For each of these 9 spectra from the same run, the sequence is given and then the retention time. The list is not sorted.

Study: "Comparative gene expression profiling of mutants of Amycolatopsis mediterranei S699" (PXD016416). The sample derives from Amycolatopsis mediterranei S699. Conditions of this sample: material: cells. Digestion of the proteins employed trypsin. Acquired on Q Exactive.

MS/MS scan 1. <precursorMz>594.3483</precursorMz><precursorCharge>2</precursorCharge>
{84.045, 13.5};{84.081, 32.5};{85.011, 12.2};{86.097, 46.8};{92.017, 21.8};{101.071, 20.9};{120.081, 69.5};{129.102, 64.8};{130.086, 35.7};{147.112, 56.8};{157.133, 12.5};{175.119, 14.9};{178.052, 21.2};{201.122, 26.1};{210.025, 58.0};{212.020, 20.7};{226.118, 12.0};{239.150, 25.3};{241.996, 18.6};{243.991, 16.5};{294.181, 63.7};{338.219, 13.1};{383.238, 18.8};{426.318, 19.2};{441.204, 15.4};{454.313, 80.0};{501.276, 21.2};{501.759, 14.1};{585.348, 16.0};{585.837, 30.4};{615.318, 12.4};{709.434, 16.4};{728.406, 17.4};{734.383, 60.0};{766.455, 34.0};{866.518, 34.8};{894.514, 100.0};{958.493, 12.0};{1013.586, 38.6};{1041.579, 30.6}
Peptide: VRVVPGTGQFK [0.99]
Matched peaks: y1 at 147.112 | y2 at 294.181 | y7 at 734.383 | b4 at 454.313 | b7 at 709.434 | b8 at 766.455 | b9 at 894.514 | b10 at 1041.579 | y1-H2O at 129.102 | y1-NH3 at 130.086 | b2-NH3 at 239.150 | b3-NH3 at 338.219 | a4 at 426.318 | a9 at 866.518 | a10 at 1013.586 | precursor-H2O++ at 585.348 | precursor-NH3++ at 585.837 | imm Q-NH3 at 84.045 | imm K-NH3 at 84.081 | imm Q at 101.071 | imm F at 120.081
Recorded at 40.6 min

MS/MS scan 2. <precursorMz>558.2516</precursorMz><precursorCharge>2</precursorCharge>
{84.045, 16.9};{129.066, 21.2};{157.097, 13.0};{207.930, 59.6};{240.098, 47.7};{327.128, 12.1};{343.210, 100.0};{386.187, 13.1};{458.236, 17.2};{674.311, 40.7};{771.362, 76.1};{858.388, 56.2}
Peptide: EQSPSEDPAR [0.99]
Matched peaks: y3 at 343.210 | y4 at 458.236 | y6 at 674.311 | y7 at 771.362 | y7++ at 386.187 | y8 at 858.388 | b2-H2O at 240.098 | b3-H2O at 327.128 | imm E-H2O at 84.045
Recorded at 25.5 min

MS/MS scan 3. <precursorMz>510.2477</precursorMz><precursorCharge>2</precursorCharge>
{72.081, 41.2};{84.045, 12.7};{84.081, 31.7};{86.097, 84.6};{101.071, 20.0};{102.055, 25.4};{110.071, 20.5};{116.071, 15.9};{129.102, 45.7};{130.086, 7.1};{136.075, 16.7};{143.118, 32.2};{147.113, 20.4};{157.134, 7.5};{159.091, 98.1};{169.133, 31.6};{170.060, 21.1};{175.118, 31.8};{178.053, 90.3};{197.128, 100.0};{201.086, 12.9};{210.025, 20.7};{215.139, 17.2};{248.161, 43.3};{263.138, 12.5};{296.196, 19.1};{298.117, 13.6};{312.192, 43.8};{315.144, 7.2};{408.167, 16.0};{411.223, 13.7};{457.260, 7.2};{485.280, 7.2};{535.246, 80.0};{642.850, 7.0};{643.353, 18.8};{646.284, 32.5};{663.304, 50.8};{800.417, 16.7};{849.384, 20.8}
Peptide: GLWQGSTDR [0.99]
Matched peaks: y1 at 175.118 | y5 at 535.246 | y6 at 663.304 | y7 at 849.384 | y6-NH3 at 646.284 | a2 at 143.118 | imm Q-NH3 at 84.045 | imm L/I at 86.097 | imm Q at 101.071 | imm W at 159.091
Recorded at 39.4 min

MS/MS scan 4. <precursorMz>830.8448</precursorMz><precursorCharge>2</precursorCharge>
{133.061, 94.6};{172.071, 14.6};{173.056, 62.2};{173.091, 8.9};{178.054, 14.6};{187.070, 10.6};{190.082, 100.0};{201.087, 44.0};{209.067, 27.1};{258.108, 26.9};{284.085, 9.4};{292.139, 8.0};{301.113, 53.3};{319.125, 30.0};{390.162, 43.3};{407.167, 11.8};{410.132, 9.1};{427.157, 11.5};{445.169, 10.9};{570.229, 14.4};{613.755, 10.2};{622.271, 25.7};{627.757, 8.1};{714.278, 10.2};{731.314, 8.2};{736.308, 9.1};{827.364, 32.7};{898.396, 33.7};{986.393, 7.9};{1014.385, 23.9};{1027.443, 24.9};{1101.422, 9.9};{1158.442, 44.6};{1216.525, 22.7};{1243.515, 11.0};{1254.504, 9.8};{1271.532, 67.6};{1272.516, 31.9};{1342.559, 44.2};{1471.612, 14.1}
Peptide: GNSGEPGHDYSGIAEGN [0.99]
Matched peaks: y1 at 133.061 | y2 at 190.082 | y3 at 319.125 | y4 at 390.162 | y12 at 1216.525 | b2 at 172.071 | b5 at 445.169 | b8 at 736.308 | b10 at 1014.385 | b11 at 1101.422 | b12 at 1158.442 | b13 at 1271.532 | b14 at 1342.559 | b15 at 1471.612 | y2-NH3 at 173.056 | y3-H2O at 301.113 | b5-H2O at 427.157 | b13-NH3 at 1254.504 | b13-NH3++ at 627.757 | a10 at 986.393 | int. AE-CO at 173.091 | int. GE at 187.070 | int. AE at 201.087 | int. AEG at 258.108 | int. PGH at 292.139 | int. PGHD at 407.167 | int. PGHDY at 570.229
Recorded at 29.9 min

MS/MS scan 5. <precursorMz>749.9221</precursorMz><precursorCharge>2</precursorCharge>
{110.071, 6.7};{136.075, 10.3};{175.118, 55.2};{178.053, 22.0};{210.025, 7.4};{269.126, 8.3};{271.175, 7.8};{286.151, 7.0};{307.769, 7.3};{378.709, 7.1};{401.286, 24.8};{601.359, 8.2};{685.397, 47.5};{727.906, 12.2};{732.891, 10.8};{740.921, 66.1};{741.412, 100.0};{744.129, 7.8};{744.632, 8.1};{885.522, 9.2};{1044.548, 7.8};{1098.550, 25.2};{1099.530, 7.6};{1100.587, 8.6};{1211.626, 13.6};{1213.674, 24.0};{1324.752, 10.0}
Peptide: ERLNTGNLAELIR [0.99]
Matched peaks: y1 at 175.118 | y3 at 401.286 | y5 at 601.359 | y8 at 885.522 | y10 at 1100.587 | y11 at 1213.674 | y12++ at 685.397 | b2 at 286.151 | b10 at 1098.550 | b11 at 1211.626 | y2-NH3 at 271.175 | b2-NH3 at 269.126 | precursor-H2O++ at 740.921 | precursor-NH3++ at 741.412
Recorded at 42.9 min

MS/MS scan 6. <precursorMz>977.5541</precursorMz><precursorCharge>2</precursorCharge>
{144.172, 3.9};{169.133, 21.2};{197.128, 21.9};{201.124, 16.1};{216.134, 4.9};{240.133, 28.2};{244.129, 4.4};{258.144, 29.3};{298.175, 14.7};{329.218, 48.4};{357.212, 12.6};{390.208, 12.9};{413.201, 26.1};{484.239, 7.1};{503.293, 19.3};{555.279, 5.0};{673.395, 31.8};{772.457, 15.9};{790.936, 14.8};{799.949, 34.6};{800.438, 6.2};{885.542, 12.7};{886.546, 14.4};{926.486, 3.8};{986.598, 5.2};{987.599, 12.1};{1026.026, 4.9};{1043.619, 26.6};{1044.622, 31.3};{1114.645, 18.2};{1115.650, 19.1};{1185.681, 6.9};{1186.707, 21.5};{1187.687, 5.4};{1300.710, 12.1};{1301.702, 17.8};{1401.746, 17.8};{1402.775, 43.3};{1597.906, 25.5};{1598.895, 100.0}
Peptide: ISGVPVTDAAGTLVGIITNR [0.99]
Matched peaks: y3 at 390.208 | y4 at 503.293 | y6 at 673.395 | y7 at 772.457 | y8 at 885.542 | y9 at 986.598 | y10 at 1043.619 | y11 at 1114.645 | y12 at 1185.681 | y13 at 1300.710 | y14 at 1401.746 | y16 at 1597.906 | b2 at 201.124 | b3 at 258.144 | b4 at 357.212 | y16-NH3++ at 790.936 | b3-H2O at 240.133 | a4 at 329.218 | int. SGV at 244.129 | int. PVT at 298.175 | int. PVTD at 413.201 | int. PVTDA at 484.239 | int. PVTDAA at 555.279 | y8 M+1 at 886.546 | y10 M+1 at 1044.622 | y11 M+1 at 1115.650 | y13 M+1 at 1301.702
Recorded at 55.5 min

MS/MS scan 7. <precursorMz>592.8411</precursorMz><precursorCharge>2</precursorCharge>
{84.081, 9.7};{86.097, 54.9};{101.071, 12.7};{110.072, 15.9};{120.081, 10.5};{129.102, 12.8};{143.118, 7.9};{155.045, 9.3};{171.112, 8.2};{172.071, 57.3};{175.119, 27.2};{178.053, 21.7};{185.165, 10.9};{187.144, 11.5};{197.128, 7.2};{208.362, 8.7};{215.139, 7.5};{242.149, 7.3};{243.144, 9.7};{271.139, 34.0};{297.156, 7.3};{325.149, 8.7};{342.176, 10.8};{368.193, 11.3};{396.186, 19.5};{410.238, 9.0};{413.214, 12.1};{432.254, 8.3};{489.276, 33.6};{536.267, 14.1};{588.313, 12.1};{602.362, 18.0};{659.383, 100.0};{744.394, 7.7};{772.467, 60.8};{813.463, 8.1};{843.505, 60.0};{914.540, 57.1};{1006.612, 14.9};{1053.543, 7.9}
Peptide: GNVAALGLGGTVR [0.99]
Matched peaks: y1 at 175.119 | y4 at 432.254 | y5 at 489.276 | y6 at 602.362 | y7 at 659.383 | y8 at 772.467 | y9 at 843.505 | y10 at 914.540 | b2 at 172.071 | b3 at 271.139 | b4 at 342.176 | b5 at 413.214 | b2-NH3 at 155.045 | b4-NH3 at 325.149 | b5-NH3 at 396.186 | a3 at 243.144 | int. VA-CO at 143.118 | int. VA at 171.112 | int. VAA at 242.149 | imm L/I at 86.097
Recorded at 38.0 min

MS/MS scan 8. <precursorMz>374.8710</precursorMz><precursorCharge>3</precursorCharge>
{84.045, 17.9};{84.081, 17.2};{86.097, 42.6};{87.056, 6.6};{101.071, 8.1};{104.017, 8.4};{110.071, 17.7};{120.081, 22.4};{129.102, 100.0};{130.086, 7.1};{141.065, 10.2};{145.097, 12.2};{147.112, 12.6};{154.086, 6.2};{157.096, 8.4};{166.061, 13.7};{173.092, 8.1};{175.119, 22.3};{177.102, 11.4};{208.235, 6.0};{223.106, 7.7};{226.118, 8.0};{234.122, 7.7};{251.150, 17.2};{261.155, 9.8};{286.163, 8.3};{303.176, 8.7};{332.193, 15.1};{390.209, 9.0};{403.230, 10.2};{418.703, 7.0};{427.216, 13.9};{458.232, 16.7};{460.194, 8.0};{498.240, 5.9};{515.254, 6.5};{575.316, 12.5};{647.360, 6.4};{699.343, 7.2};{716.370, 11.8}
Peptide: GVIHANQAANK [0.99]
Matched peaks: y1 at 147.112 | y2 at 261.155 | y3 at 332.193 | y4 at 403.230 | y7 at 716.370 | y8++ at 427.216 | b2 at 157.096 | y1-NH3 at 130.086 | y7-NH3 at 699.343 | y8-NH3++ at 418.703 | a2 at 129.102 | int. IH at 251.150 | imm Q-NH3 at 84.045 | imm K-NH3 at 84.081 | imm L/I at 86.097 | imm N at 87.056 | imm Q at 101.071 | imm H at 110.071
Recorded at 28.8 min

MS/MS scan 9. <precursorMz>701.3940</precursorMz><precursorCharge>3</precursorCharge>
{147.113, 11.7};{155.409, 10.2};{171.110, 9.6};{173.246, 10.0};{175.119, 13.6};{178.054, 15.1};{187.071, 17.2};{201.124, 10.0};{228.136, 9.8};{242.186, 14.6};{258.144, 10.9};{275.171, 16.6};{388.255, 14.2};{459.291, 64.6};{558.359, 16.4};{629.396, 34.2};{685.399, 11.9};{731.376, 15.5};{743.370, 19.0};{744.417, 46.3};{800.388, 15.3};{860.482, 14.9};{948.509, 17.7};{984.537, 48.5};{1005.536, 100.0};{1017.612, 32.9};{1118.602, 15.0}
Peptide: LKPAFAGIGELGGFDAVALQK [0.99]
Matched peaks: y1 at 147.113 | y2 at 275.171 | y3 at 388.255 | y4 at 459.291 | y5 at 558.359 | y6 at 629.396 | y7 at 744.417 | y9 at 948.509 | y10 at 1005.536 | y11 at 1118.602 | b2 at 242.186 | b7 at 685.399 | b10 at 984.537 | y2-NH3 at 258.144 | int. GI at 171.110 | int. GE at 187.071
Recorded at 51.9 min